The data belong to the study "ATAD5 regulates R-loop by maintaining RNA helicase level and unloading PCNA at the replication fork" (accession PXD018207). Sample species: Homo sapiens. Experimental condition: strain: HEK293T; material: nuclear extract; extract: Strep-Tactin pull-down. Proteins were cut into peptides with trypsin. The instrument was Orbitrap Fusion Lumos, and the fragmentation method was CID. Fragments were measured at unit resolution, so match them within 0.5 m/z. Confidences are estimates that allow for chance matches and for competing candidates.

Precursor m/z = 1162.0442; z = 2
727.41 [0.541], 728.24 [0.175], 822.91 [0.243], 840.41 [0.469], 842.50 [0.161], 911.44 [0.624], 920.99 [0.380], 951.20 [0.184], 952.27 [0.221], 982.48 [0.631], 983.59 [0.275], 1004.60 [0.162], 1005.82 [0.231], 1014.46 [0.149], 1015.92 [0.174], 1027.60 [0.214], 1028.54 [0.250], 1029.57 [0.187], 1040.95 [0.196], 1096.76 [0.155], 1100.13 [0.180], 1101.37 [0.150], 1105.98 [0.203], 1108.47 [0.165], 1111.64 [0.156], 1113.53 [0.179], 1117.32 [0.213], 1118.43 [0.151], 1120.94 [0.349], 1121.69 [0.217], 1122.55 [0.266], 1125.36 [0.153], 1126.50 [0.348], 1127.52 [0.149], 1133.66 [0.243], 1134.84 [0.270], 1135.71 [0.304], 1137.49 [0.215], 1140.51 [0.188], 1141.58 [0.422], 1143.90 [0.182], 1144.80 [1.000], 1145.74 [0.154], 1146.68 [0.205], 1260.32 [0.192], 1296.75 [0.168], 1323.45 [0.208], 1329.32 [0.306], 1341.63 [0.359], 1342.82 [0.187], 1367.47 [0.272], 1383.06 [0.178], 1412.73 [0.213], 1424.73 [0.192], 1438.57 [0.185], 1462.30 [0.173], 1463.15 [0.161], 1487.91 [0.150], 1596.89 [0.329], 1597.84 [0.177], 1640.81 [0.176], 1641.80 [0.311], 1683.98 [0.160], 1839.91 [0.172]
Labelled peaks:
727.41,y(6)
840.41,y(7) +L
911.44,y(8) +A
982.48,y(9) +A
1111.64,y(10) +E
1424.73,y(13) +QQG
1640.81,y(15) +SE
1839.91,y(17) +AQ
1040.95,y(20)²⁺ +AAV
1027.60,b(10)
1341.63,b(13) +QGE
1412.73,b(14) +A
1596.89,b(16) +AL
1683.98,b(17) +S
1137.49,b(11)-H2O
728.24,y(6)+i
983.59,y(9)+i
1342.82,b(13)+i
1597.84,b(16)+i
Suggested sequence: LEAAVAQSEQQGEAALSDARC(triox)K
Reliability: less likely
Observed mass: 2322.074 Da